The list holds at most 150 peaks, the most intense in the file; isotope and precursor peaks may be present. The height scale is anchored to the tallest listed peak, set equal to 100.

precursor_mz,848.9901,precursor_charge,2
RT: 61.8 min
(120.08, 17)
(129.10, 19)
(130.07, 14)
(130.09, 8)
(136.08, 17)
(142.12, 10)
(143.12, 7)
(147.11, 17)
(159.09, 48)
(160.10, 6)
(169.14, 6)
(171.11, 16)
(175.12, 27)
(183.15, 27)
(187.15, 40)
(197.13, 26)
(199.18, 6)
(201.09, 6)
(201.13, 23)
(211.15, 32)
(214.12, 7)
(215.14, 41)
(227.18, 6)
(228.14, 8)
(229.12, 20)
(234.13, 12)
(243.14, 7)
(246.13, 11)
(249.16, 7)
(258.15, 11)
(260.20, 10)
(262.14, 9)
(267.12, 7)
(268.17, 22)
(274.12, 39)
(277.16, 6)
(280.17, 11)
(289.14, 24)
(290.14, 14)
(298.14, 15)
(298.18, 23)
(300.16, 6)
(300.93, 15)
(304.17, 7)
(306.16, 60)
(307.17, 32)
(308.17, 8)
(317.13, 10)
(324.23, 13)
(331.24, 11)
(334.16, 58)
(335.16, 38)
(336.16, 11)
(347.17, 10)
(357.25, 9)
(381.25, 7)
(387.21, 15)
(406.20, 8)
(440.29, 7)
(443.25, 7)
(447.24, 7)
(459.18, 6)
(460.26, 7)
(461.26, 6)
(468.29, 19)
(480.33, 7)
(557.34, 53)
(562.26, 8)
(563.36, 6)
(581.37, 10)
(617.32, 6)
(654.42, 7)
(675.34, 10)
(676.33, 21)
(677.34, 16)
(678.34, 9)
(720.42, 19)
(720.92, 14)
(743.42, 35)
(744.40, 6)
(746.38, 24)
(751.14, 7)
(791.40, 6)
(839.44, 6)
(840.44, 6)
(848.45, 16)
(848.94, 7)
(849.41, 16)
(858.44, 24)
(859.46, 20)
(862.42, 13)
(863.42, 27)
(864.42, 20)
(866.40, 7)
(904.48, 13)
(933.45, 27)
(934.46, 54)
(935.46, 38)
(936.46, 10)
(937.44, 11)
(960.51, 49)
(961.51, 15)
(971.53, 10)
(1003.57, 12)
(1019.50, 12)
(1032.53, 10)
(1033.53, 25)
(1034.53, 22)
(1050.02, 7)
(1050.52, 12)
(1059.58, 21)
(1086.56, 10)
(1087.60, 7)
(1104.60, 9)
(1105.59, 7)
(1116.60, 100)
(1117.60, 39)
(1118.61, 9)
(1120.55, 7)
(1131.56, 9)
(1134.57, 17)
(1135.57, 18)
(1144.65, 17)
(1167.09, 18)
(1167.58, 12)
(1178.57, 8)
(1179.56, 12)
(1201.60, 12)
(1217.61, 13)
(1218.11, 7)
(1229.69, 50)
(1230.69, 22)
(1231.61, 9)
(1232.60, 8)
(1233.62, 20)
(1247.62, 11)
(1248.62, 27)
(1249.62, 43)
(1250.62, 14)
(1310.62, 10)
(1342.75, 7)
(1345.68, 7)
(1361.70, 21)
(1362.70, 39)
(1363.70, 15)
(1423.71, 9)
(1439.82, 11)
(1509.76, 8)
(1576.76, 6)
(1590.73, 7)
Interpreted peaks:
y1 +R	175.12
y2 +E	304.17
y4 +EE	562.26
y5 +L	675.34
y6 +A	746.38
y7 +L	859.46
y8 +T	960.51
y9 +V	1059.58
y10 +G	1116.60
y11 +I	1229.69
y13 +PI	1439.82
y13^2	720.42
b2 +VA	171.11
b3 +S	258.15
b5 +PI	468.29
b6 +I	581.37
b6-H2O	563.36
a2	143.12
a5	440.29
int. SPI-H2O	280.17
int. SPI	298.18
int. PII	324.23
int. PIIG	381.25
int. PIIGV	480.33
y8+i	961.51
y10+i	1117.60
y10+2i	1118.61
y11+i	1230.69
Candidates: {"VASPIIGVTLALEEER": "99%"}
Modified residues: none
Precursor error: +14.7 ppm
Intensity explained: 23%
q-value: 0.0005
Order not shown by the fragments: V1-A2, P4-I5

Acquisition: Sample details: material: bacterial cells; medium: meat simulation medium; time: exponential growth phase. The proteins had been digested by trypsin. The mass spectrometer used was Q Exactive HF-X, with HCD as the fragmentation method.